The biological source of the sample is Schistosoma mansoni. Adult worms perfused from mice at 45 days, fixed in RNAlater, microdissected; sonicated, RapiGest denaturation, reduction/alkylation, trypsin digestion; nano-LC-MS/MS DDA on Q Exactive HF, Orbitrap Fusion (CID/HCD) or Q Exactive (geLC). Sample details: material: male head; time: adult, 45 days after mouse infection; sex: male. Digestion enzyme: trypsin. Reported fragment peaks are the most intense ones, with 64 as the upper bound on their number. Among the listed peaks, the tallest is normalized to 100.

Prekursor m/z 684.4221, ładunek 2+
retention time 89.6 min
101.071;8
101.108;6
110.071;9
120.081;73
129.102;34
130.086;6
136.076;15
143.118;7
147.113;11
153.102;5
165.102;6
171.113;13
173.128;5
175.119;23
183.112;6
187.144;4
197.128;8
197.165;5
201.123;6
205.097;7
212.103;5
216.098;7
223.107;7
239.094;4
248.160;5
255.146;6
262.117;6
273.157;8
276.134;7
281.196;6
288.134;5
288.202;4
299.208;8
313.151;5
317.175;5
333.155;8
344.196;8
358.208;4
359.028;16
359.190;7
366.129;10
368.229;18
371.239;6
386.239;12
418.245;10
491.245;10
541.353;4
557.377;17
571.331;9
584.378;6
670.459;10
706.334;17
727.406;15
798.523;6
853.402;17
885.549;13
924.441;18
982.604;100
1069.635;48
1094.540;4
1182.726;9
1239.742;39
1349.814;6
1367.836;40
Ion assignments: {"imm. Q": 101.071, "a1": 101.108, "y1": 175.119, "b3-18": 281.196, "y2": 288.202, "b3": 299.208, "int. PSQ": 313.151, "b4-18": 368.229, "b4": 386.239, "y5": 557.377, "y6": 670.459, "y7": 798.523, "y8": 885.549, "y9": 982.604, "y10": 1069.635, "y11": 1182.726, "y12": 1239.742, "precursor": 1367.836}
Candidate peptides:
- KGLSPSQIGVILR - confident, 99%
Modified residues: none
Elemental formula: C61H110N18O17
Calculated mass: 1366.8296 Da
Precursor error: +0.0 ppm
Bonds covered: 10 of 12
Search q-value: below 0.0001
Precursor neutral mass: 1366.830 Da
Residues whose order the peaks leave open: G9-I11
Another precursor seems to contribute: AGFGLAFSQDQTK/2 at m/z 685.34, with y1 147.113, y2 248.160, b3 276.134, b4 333.155, y4 491.245, y6 706.334, y7 853.402, y8 924.441, y10 1094.540